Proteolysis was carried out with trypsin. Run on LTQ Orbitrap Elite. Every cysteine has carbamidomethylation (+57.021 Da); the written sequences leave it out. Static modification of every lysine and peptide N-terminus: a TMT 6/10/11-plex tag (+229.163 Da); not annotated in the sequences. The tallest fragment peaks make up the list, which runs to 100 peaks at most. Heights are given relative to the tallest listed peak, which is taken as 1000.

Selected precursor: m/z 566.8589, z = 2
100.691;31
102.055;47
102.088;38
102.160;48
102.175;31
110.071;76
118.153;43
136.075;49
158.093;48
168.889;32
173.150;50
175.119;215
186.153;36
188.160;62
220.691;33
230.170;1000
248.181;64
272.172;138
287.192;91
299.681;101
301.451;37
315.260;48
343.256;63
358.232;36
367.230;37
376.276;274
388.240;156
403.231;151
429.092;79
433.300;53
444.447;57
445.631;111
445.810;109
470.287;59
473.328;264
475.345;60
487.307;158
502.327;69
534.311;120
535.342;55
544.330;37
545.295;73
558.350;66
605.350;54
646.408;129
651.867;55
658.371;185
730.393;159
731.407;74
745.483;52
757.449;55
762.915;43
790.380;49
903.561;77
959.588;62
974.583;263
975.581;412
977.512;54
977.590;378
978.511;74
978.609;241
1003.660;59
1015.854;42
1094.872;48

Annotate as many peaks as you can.
376.276	y(1) +K
475.345	y(2) +V
646.408	y(4) +GN
745.483	y(5) +V
287.192	b(1) +G
388.240	b(2) +T
487.307	b(3) +V
544.330	b(4) +G
658.371	b(5) +N
757.449	b(6) +V
558.350	prec-NH3 2+
230.170	cleaved tag

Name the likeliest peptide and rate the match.
GTVGNVK - high, 99%

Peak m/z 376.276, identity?
The signal at m/z 376.276 corresponds to y(1), namely the last residue (K), charge 1+.